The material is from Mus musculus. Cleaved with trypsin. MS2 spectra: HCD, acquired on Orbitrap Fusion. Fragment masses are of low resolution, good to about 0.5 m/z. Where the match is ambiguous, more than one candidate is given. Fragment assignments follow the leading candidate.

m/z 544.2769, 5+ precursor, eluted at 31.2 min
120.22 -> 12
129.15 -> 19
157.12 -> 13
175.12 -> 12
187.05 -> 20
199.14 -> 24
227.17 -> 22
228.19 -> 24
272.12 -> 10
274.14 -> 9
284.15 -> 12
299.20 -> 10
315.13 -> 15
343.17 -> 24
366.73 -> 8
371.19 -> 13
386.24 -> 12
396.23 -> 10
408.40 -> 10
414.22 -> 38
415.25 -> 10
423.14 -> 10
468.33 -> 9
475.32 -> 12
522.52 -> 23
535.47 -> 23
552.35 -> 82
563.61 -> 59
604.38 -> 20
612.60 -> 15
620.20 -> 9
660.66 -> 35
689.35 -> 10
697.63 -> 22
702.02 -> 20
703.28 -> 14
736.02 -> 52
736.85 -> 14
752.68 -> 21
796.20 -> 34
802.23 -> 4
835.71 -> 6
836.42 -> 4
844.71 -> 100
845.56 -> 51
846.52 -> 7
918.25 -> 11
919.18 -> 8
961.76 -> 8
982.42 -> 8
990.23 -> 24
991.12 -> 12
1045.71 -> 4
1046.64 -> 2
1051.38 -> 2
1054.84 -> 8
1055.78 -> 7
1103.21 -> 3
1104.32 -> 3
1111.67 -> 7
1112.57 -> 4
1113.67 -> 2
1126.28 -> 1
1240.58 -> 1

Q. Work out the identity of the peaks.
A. 175.12 = y(1); 475.32 = y(4); 604.38 = y(5); 366.73 = y(6)^2; 982.42 = y(8); 1111.67 = y(9); 702.02 = y(11)^2; 752.68 = y(12)^2; 796.20 = y(13)^2; 563.61 = y(14)^3; 918.25 = y(15)^2; 612.60 = y(15)^3; 961.76 = y(16)^2; 990.23 = y(17)^2; 660.66 = y(17)^3; 1054.84 = y(18)^2; 1103.21 = y(19)^2; 736.02 = y(19)^3; 187.05 = b(2); 343.17 = b(4); 414.22 = b(5); 157.12 = y(1)-18; 1045.71 = y(18)-18^2; 396.23 = b(5)-18; 386.24 = y(3)-18 or a(5); 844.71 = y(14)^2 or y(23)^3; 120.22 = imm(F); 415.25 = b(5) M+1; 1112.57 = y(9) M+1

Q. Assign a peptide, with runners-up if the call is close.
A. ADVGAVPEGSFPSTYKEHLKEAQTR (confidence 99%)

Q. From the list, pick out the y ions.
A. y1, y4, y5, y6, y8, y9, y11, y12, y13, y14, y15, y16, y17, y18 and y19.